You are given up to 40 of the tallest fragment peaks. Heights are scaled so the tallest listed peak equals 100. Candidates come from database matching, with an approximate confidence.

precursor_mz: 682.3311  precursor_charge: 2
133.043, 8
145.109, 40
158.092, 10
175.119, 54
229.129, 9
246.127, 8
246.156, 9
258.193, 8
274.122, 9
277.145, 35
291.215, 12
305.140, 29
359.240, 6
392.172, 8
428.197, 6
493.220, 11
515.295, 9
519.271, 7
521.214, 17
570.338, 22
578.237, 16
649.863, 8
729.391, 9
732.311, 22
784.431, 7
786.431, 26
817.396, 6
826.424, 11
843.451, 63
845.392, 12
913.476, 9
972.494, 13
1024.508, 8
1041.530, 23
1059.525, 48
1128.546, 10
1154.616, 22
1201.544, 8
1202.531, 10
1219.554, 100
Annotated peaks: 133.043 [C(cam) immonium]; 145.109 [whole tag]; 158.092 [y1-NH3]; 175.119 [y1]; 229.129 [y2-NH3]; 246.127 [int LC(cam)-CO]; 246.156 [y2]; 274.122 [int LC(cam)]; 277.145 [a1]; 305.140 [b1]; 359.240 [y3]; 392.172 [b2]; 428.197 [int PGLC(cam)]; 493.220 [a3]; 519.271 [y4]; 521.214 [b3]; 578.237 [b4]; 732.311 [b6]; 786.431 [y7]; 817.396 [a7]; 826.424 [y8-NH3]; 843.451 [y8]; 845.392 [b7]; 972.494 [y9]; 1059.525 [y10]
Candidate: (itraq4)-C(cam)SEGPGLC(cam)LAR [almost certain]
Theoretical neutral mass: 1362.6506 Da
Explained intensity: 64%
Cleavages seen: 9 of 10
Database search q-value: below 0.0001
Protein's organism: Mus musculus
Precursor neutral mass: 1362.648 Da
Residues whose order the peaks leave open: P5-G6

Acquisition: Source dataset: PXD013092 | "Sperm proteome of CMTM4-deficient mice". Biological source: Mus musculus. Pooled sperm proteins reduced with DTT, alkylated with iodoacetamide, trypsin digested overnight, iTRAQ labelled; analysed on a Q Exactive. Sample conditions: material: sperm; itraq mix: Cmtm4 knockout and wild type. Peptides were generated by digestion with trypsin. Measured on Q Exactive.